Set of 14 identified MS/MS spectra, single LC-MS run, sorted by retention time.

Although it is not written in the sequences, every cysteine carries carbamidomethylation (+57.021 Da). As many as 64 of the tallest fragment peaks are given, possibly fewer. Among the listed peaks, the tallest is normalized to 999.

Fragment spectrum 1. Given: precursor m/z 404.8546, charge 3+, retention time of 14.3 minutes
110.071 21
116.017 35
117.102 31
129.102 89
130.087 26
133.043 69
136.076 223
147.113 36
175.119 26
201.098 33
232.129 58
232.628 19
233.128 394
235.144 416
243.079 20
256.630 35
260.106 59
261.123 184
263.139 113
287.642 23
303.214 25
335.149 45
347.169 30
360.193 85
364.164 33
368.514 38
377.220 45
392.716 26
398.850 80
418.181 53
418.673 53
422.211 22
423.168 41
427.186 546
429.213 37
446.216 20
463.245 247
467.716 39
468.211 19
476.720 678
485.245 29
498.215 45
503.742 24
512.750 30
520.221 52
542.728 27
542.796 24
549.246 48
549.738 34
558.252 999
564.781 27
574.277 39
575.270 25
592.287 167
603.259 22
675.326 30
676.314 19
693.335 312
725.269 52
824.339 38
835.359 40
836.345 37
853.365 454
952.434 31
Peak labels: 147.113 y1 +K | 303.214 y2 +R | 463.245 y3 +C | 232.129 y3++ | 592.287 y4 +E | 693.335 y5 +T | 347.169 y5++ | 853.365 y6 +C | 427.186 y6++ | 952.434 y7 +V | 476.720 y7++ | 558.252 y8++ +Y | 261.123 b2 +PY | 360.193 b3 +V | 520.221 b4 +C | 129.102 y1-H2O | 130.087 y1-NH3 | 446.216 y3-NH3 | 574.277 y4-H2O | 287.642 y4-H2O++ | 675.326 y5-H2O | 676.314 y5-NH3 | 835.359 y6-H2O | 836.345 y6-NH3 | 418.181 y6-H2O++ | 418.673 y6-NH3++ | 467.716 y7-H2O++ | 468.211 y7-NH3++ | 549.246 y8-H2O++ | 549.738 y8-NH3++ | 603.259 b5-H2O | 233.128 a2 | 398.850 p-H2O+++ | 235.144 int. YV-CO | 260.106 int. VC | 263.139 int. YV | 423.168 int. YVC | 133.043 C(cam) immonium | 136.076 Y immonium | 232.628 y3++ isotope
Peptide: PYVCTECRK
Confidence: 0.99
Alternative assignments: none found

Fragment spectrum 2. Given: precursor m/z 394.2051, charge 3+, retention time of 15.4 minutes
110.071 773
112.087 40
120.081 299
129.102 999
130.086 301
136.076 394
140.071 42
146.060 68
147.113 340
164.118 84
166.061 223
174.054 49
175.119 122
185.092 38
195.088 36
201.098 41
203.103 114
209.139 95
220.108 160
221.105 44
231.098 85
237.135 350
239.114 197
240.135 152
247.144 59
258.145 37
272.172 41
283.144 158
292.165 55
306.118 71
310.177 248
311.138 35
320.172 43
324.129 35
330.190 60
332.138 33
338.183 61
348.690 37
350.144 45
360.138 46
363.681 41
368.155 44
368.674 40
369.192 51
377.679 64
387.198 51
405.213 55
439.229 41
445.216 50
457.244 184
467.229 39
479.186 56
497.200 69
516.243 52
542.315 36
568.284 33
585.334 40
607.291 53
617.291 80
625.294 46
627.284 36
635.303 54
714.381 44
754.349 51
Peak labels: 147.113 y1 +K | 310.177 y2 +Y | 457.244 y3 +F | 585.334 y4 +K | 714.381 y5 +E | 237.135 b2 +VH | 338.183 b3 +T | 467.229 b4 +E | 129.102 y1-H2O | 130.086 y1-NH3 | 292.165 y2-H2O | 348.690 y5-H2O++ | 320.172 b3-H2O | 209.139 a2 | 439.229 a4 | 203.103 int. TE-CO | 221.105 int. HT-H2O | 231.098 int. TE | 239.114 int. HT | 240.135 int. EK-H2O | 258.145 int. EK | 283.144 int. FY-CO | 311.138 int. FY | 350.144 int. HTE-H2O | 360.138 int. TEE | 368.155 int. HTE | 405.213 int. EKF | 497.200 int. HTEE | 110.071 H immonium | 120.081 F immonium | 136.076 Y immonium
Peptide: VHTEEKFYK
Confidence: 0.99
Alternative assignments: none found

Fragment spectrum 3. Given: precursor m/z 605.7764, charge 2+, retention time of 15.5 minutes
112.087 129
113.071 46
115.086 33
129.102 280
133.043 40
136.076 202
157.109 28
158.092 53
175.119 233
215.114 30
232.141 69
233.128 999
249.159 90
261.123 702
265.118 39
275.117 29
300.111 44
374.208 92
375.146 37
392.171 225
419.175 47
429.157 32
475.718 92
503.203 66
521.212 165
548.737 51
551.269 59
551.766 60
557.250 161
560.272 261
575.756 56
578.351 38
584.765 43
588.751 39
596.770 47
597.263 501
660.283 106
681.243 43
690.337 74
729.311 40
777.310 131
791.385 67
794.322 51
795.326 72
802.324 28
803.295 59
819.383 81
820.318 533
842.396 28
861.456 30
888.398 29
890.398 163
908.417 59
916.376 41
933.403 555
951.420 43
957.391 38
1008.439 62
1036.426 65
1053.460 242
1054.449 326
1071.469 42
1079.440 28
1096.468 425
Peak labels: 175.119 y1 +R | 232.141 y2 +G | 392.171 y3 +C | 521.212 y4 +E | 419.175 y6++ +CR | 475.718 y7++ +I | 557.250 y8++ +Y | 261.123 b2 +PY | 374.208 b3 +I | 690.337 b5 +CR | 819.383 b6 +E | 1036.426 b8 +CG | 157.109 y1-H2O | 158.092 y1-NH3 | 215.114 y2-NH3 | 375.146 y3-NH3 | 503.203 y4-H2O | 660.283 y5-NH3 | 820.318 y6-NH3 | 933.403 y7-NH3 | 1096.468 y8-NH3 | 548.737 y8-NH3++ | 233.128 a2 | 791.385 a6 | 1008.439 a8 | 596.770 p-H2O++ | 597.263 p-NH3++ | 112.087 R-NH3 immonium | 133.043 C(cam) immonium | 136.076 Y immonium
Peptide: PYICRECGR
Confidence: 0.99
Alternative assignments: none found

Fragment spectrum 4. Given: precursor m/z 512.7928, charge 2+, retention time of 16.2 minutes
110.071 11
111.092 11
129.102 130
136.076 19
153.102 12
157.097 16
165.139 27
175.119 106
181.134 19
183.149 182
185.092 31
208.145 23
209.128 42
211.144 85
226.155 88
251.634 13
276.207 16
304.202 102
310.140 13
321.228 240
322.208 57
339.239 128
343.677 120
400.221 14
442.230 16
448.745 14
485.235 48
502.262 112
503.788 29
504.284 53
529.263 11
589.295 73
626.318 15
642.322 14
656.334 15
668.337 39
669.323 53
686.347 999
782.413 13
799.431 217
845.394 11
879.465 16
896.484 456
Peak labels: 175.119 y1 +R | 502.262 y4 +PTE | 251.634 y4++ | 589.295 y5 +S | 686.347 y6 +P | 343.677 y6++ | 799.431 y7 +L | 400.221 y7++ | 896.484 y8 +P | 448.745 y8++ | 226.155 b2 +KP | 339.239 b3 +L | 485.235 y4-NH3 | 668.337 y6-H2O | 669.323 y6-NH3 | 879.465 y8-NH3 | 208.145 b2-H2O | 209.128 b2-NH3 | 321.228 b3-H2O | 503.788 p-H2O++ | 504.284 p-NH3++ | 157.097 int. PS-CO | 183.149 int. PL-CO | 185.092 int. PS | 211.144 int. PL
Peptide: KPLPSPTER
Confidence: 0.99
Alternative assignments: none found

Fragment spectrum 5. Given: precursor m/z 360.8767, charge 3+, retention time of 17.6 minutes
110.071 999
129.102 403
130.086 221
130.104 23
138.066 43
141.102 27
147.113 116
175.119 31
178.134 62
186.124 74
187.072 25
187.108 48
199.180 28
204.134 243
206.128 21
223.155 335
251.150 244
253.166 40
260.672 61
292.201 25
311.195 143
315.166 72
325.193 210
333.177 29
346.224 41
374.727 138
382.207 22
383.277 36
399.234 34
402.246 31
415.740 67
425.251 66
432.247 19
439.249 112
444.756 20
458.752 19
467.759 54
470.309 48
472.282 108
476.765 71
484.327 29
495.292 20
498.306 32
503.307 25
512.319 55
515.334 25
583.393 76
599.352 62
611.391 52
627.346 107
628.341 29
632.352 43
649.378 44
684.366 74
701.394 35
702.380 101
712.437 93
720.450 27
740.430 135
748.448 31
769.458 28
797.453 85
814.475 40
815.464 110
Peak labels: 147.113 y1 +K | 204.134 y2 +G | 333.177 y3 +E | 432.247 y4 +V | 415.740 y7++ +LRE | 472.282 y8++ +L | 251.150 b2 +HL | 260.672 b4++ +LR | 649.378 b5 +E | 325.193 b5++ | 748.448 b6 +V | 374.727 b6++ | 439.249 b7++ +E | 467.759 b8++ +G | 129.102 y1-H2O | 130.086 y1-NH3 | 186.124 y2-H2O | 187.108 y2-NH3 | 315.166 y3-H2O | 346.224 b3-H2O | 503.307 b4-NH3 | 632.352 b5-NH3 | 458.752 b8-H2O++ | 223.155 a2 | 720.450 a6 | 187.072 int. EG | 383.277 int. LLR | 399.234 int. LRE | 498.306 int. LREV | 512.319 int. LLRE | 110.071 H immonium | 130.104 y1-H2O isotope
Peptide: HLLREVEGK
Confidence: 0.99
Alternative assignments: none found

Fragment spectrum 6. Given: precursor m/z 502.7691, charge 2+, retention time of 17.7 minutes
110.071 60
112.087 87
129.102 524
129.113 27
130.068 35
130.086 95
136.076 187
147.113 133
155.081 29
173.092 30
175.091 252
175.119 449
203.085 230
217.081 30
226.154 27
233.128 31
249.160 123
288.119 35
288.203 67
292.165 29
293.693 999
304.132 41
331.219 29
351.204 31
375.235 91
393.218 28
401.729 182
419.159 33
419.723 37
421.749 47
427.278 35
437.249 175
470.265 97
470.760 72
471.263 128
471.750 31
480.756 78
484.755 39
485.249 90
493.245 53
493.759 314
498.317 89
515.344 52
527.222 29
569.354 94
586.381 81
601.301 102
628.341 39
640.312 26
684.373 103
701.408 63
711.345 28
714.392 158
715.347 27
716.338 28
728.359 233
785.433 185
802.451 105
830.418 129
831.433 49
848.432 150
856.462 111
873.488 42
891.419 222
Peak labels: 175.119 y1 +R | 331.219 y2 +R | 515.344 y4 +AL | 586.381 y5 +A | 293.693 y5++ | 701.408 y6 +D | 351.204 y6++ | 802.451 y7 +T | 401.729 y7++ | 873.488 y8 +A | 437.249 y8++ | 203.085 b2 +MA | 304.132 b3 +T | 419.159 b4 +D | 830.418 b8 | 427.278 y3-NH3 | 498.317 y4-NH3 | 569.354 y5-NH3 | 684.373 y6-NH3 | 785.433 y7-NH3 | 393.218 y7-NH3++ | 856.462 y8-NH3 | 175.091 a2 | 493.759 p-H2O++ | 155.081 int. AT-H2O | 173.092 int. AT | 217.081 int. TD | 288.119 int. ATD | 112.087 R-NH3 immonium | 129.113 R immonium
Peptide: MATDAALRR
Confidence: 0.99
Alternative assignments: none found

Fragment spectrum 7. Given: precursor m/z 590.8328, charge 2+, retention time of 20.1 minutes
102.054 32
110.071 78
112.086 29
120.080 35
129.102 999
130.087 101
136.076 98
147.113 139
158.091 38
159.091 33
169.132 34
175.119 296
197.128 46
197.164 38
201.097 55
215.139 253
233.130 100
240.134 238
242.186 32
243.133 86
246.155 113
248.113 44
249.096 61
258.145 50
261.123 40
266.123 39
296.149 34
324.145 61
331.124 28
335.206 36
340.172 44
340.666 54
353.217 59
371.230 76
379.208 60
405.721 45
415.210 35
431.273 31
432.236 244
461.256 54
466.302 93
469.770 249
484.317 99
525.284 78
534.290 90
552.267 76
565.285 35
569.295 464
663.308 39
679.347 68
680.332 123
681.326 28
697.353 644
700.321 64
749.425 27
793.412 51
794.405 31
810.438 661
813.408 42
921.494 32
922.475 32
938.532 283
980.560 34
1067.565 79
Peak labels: 175.119 y1 +R | 246.155 y2 +A | 432.236 y3 +W | 569.295 y4 +H | 697.353 y5 +Q | 810.438 y6 +L | 405.721 y6++ | 938.532 y7 +K | 469.770 y7++ | 1067.565 y8 +E | 534.290 y8++ | 243.133 b2 +LE | 371.230 b3 +K | 484.317 b4 +L | 749.425 b6 +QH | 158.091 y1-NH3 | 415.210 y3-NH3 | 552.267 y4-NH3 | 680.332 y5-NH3 | 340.666 y5-NH3++ | 793.412 y6-NH3 | 921.494 y7-NH3 | 461.256 y7-NH3++ | 525.284 y8-H2O++ | 353.217 b3-H2O | 466.302 b4-H2O | 215.139 a2 | 240.134 int. EK-H2O | 242.186 int. KL | 258.145 int. EK | 266.123 int. QH | 296.149 int. HW-CO | 324.145 int. HW | 379.208 int. LQH | 565.285 int. LQHW | 102.054 E immonium | 110.071 H immonium | 112.086 R-NH3 immonium | 159.091 W immonium
Peptide: LEKLQHWAR
Confidence: 0.99
Alternative assignments: none found

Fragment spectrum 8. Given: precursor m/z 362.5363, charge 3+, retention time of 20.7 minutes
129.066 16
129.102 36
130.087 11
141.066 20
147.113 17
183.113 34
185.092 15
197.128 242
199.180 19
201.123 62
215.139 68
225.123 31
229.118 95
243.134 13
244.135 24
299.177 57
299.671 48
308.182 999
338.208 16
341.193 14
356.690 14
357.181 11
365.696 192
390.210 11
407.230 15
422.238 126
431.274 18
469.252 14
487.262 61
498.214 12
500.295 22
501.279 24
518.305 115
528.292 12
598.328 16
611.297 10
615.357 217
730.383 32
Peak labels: 147.113 y1 +K | 431.274 y3 +RQ | 518.305 y4 +S | 615.357 y5 +P | 308.182 y5++ | 730.383 y6 +D | 365.696 y6++ | 244.135 y6+++ | 422.238 y7++ +L | 243.134 b2 +EL | 129.102 y1-H2O | 130.087 y1-NH3 | 500.295 y4-H2O | 501.279 y4-NH3 | 598.328 y5-NH3 | 299.177 y5-H2O++ | 299.671 y5-NH3++ | 356.690 y6-H2O++ | 357.181 y6-NH3++ | 225.123 b2-H2O | 338.208 b3-H2O | 215.139 a2 | 185.092 int. PS | 201.123 int. LD-CO | 229.118 int. LD | 341.193 int. PSR | 469.252 int. PSRQ
Peptide: ELLDPSRQK
Confidence: 0.99
Alternative assignments: none found

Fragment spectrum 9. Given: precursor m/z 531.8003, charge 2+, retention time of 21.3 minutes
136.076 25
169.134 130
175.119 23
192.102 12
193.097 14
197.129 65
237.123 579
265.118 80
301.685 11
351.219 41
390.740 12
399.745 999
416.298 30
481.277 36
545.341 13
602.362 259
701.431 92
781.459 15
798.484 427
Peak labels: 175.119 y1 +R | 416.298 y3 +KL | 545.341 y4 +E | 602.362 y5 +G | 301.685 y5++ | 701.431 y6 +V | 351.219 y6++ | 798.484 y7 +P | 399.745 y7++ | 481.277 y8++ +Y | 265.118 b2 +TY | 781.459 y7-NH3 | 390.740 y7-H2O++ | 237.123 a2 | 169.134 int. PV-CO | 197.129 int. PV | 136.076 Y immonium
Peptide: TYPVGEKLR
Confidence: 0.99
Alternative assignments: none found

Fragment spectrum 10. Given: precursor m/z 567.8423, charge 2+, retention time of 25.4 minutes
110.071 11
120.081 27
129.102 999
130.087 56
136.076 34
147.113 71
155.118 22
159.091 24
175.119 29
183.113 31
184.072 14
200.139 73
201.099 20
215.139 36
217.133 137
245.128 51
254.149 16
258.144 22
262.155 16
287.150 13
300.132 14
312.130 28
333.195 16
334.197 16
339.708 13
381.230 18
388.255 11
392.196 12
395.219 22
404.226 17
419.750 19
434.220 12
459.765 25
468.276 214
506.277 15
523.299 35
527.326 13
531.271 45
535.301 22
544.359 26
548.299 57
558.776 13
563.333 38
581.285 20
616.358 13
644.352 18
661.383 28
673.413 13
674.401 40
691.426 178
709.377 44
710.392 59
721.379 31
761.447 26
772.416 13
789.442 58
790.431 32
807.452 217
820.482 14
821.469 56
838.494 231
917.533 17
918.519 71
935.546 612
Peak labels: 147.113 y1 +K | 388.255 y3 +LQ | 544.359 y4 +R | 691.426 y5 +F | 838.494 y6 +F | 419.750 y6++ | 935.546 y7 +P | 468.276 y7++ | 200.139 b2 +AK | 129.102 y1-H2O | 130.087 y1-NH3 | 258.144 y2-NH3 | 527.326 y4-NH3 | 674.401 y5-NH3 | 821.469 y6-NH3 | 918.519 y7-NH3 | 459.765 y7-NH3++ | 183.113 b2-NH3 | 217.133 int. PF-CO | 245.128 int. PF | 392.196 int. PFF | 548.299 int. PFFR | 661.383 int. PFFRL | 789.442 int. PFFRLQ | 120.081 F immonium
Peptide: AKPFFRLQK
Confidence: 0.99
Alternative assignments: none found

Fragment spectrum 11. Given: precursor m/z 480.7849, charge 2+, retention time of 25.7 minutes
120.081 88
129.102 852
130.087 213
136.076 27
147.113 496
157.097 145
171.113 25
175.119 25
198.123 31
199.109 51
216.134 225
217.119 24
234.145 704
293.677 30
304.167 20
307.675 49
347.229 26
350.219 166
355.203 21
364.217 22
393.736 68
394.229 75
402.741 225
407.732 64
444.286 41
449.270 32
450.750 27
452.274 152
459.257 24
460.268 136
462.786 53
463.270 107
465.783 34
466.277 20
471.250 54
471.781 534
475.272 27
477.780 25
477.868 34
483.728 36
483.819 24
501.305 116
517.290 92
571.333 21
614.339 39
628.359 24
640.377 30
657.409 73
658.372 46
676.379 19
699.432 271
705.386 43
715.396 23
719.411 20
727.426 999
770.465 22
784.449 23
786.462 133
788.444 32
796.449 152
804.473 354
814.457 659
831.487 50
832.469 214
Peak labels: 147.113 y1 +K | 234.145 y2 +S | 347.229 y3 +L | 444.286 y4 +P | 501.305 y5 +G | 657.409 y6 +R | 804.473 y7 +F | 402.741 y7++ | 452.274 y8++ +V | 157.097 b2 +GV | 304.167 b3 +F | 460.268 b4 +R | 517.290 b5 +G | 614.339 b6 +P | 307.675 b6++ | 727.426 b7 +L | 364.217 b7++ | 814.457 b8 +S | 407.732 b8++ | 130.087 y1-NH3 | 216.134 y2-H2O | 217.119 y2-NH3 | 640.377 y6-NH3 | 786.462 y7-H2O | 393.736 y7-H2O++ | 394.229 y7-NH3++ | 796.449 b8-H2O | 129.102 a2 | 699.432 a7 | 471.781 p-H2O++ | 120.081 F immonium
Peptide: GVFRGPLSK
Confidence: 0.99
Alternative assignments: none found

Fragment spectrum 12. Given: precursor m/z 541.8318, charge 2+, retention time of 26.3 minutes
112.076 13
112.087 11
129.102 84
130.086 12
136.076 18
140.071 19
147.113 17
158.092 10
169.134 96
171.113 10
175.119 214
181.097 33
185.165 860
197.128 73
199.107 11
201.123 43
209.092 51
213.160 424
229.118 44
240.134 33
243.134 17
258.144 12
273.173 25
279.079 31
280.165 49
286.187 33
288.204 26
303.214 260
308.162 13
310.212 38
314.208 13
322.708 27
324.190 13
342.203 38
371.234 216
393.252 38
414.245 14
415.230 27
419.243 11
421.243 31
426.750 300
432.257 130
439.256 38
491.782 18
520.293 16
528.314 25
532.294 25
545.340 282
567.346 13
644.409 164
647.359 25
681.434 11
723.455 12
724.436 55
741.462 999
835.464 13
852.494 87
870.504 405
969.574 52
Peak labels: 175.119 y1 +R | 303.214 y2 +K | 432.257 y3 +E | 545.340 y4 +L | 273.173 y4++ | 644.409 y5 +V | 322.708 y5++ | 741.462 y6 +P | 371.234 y6++ | 870.504 y7 +E | 969.574 y8 +V | 213.160 b2 +LV | 342.203 b3 +E | 439.256 b4 +P | 158.092 y1-NH3 | 286.187 y2-NH3 | 414.245 y3-H2O | 415.230 y3-NH3 | 528.314 y4-NH3 | 723.455 y6-H2O | 724.436 y6-NH3 | 852.494 y7-H2O | 426.750 y7-H2O++ | 324.190 b3-H2O | 421.243 b4-H2O | 185.165 a2 | 314.208 a3 | 169.134 int. PV-CO | 197.128 int. PV | 201.123 int. VE-CO | 229.118 int. VE | 240.134 int. EK-H2O | 243.134 int. LE | 258.144 int. EK | 310.212 int. PVL | 567.346 int. PVLEK | 112.087 R-NH3 immonium
Peptide: LVEPVLEKR
Confidence: 0.99
Alternative assignments: none found

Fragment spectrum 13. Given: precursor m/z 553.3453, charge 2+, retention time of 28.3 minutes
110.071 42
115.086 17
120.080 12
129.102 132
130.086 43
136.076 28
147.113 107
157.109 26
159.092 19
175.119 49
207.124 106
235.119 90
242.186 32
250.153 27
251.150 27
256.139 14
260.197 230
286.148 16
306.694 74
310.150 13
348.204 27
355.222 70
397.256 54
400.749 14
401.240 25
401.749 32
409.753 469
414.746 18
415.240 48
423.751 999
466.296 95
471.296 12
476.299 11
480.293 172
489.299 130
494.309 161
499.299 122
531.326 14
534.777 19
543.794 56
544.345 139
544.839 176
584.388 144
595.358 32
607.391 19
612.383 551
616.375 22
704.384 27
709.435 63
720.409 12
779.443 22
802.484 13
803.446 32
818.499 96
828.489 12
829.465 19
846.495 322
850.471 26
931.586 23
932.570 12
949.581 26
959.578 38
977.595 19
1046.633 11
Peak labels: 147.113 y1 +K | 260.197 y2 +L | 397.256 y3 +H | 494.309 y4 +P | 607.391 y5 +L | 949.581 y8 +TIQ | 499.299 b4 | 250.153 b4++ | 612.383 b5 +L | 306.694 b5++ | 709.435 b6 +P | 355.222 b6++ | 846.495 b7 +H | 423.751 b7++ | 959.578 b8 +L | 480.293 b8++ | 129.102 y1-H2O | 130.086 y1-NH3 | 242.186 y2-H2O | 476.299 y4-H2O | 595.358 b5-NH3 | 828.489 b7-H2O | 829.465 b7-NH3 | 414.746 b7-H2O++ | 415.240 b7-NH3++ | 584.388 a5 | 818.499 a7 | 931.586 a8 | 544.345 p-H2O++ | 207.124 int. PH-CO | 235.119 int. PH | 251.150 int. HL | 348.204 int. LPH | 110.071 H immonium
Peptide: RTIQLPHLK
Confidence: 0.99
Alternative assignments: none found

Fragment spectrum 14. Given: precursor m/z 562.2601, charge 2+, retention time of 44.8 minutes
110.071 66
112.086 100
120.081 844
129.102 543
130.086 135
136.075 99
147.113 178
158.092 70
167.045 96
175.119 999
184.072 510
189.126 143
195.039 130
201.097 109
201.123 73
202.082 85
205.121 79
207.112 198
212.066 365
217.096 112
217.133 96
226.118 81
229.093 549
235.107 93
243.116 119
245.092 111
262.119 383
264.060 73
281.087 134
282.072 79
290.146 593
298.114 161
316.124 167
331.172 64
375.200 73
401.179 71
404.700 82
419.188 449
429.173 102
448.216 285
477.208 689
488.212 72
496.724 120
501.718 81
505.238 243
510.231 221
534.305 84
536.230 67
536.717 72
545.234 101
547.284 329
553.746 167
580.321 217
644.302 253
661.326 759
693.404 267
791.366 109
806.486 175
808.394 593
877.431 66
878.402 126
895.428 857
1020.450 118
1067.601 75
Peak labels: 175.119 y1 +R | 290.146 y2 +D | 419.188 y3 +E | 547.284 y4 +K | 661.326 y5 +N | 808.394 y6 +F | 404.700 y6++ | 895.428 y7 +S | 448.216 y7++ | 505.238 y8++ +N | 229.093 b2 +NN | 316.124 b3 +S | 158.092 y1-NH3 | 401.179 y3-H2O | 644.302 y5-NH3 | 791.366 y6-NH3 | 878.402 y7-NH3 | 496.724 y8-NH3++ | 212.066 b2-NH3 | 298.114 b3-H2O | 201.097 a2 | 553.746 p-NH3++ | 184.072 int. NS-H2O | 202.082 int. NS | 207.112 int. SF-CO | 217.096 int. SF-H2O | 235.107 int. SF | 262.119 int. FN | 112.086 R-NH3 immonium | 120.081 F immonium
Peptide: NNSFNKEDR
Confidence: 0.99
Alternative assignments: none found

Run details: Recorded for this sample: run type: standard. Fragmentation method: HCD. These are synthetic peptides, not a digest.